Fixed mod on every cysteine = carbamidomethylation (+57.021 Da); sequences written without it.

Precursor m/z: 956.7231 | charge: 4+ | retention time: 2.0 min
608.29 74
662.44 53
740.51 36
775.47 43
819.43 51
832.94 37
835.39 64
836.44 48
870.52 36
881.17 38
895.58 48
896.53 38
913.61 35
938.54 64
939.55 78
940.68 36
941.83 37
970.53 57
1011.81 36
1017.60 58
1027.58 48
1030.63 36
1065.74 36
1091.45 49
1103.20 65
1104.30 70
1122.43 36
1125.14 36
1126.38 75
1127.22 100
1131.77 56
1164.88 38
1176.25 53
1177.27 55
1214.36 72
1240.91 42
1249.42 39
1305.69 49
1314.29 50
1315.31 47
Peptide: GPVLILNDTFGALSCALAEHSPYSIGDSYLSELGTR - possible
Observed mass: 3822.863 Da
Explained peaks:
662.44: y6
775.47: y7
938.54: y8
1214.36: b23^2

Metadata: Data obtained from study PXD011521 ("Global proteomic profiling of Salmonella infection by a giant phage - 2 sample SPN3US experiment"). The protease used was trypsin. Mass spectrometer: LTQ Orbitrap Velos. Fragment m/z values are accurate only to about 0.5.